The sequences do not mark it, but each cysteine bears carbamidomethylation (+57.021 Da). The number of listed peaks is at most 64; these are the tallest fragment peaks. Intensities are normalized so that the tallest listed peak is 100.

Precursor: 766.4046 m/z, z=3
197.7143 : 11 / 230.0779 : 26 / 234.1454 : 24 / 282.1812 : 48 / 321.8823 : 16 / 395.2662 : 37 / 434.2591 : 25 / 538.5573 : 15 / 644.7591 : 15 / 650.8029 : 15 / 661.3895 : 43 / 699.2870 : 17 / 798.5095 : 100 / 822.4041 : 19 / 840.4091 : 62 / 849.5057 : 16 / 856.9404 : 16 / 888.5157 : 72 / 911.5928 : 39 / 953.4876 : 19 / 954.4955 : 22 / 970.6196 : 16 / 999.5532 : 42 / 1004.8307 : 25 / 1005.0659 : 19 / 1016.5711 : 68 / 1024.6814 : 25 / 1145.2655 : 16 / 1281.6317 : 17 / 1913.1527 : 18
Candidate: NPPETTSLINDVQNLLNSISK
Estimated probability: 90%
Other candidates: -
PTMs: none; Theoretical neutral mass: 2296.1911 Da; Share of listed intensity explained: 49%; Bonds covered: 7 of 20; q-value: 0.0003; Observed mass: 2296.192 Da; Stretches of unproven order: N1-L8, N10-V12, N14-L15, L16-N17, S18-I19, S20-K21
Fragment ions: y2 (234.15); y4 (434.26); y6 (661.39); y8 (888.52); y9 (1016.57); b8 (840.41); b9 (953.49); b12 (1281.63); y9-17 (999.55); b8-18 (822.40); internal ND (230.08); b9+i (954.50)

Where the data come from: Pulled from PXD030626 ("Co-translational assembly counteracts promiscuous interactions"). Sample: Saccharomyces cerevisiae. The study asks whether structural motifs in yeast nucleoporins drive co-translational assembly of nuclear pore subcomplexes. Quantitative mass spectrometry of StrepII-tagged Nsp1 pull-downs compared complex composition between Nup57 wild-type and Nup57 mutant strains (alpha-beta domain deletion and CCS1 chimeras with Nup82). Experimental condition: material: affinity pull-down eluate. Digestion was done with trypsin. Acquired on Orbitrap Fusion Lumos. The peak lists were processed by MaxQuant, which moves fragments of known charge to their 1+ m/z.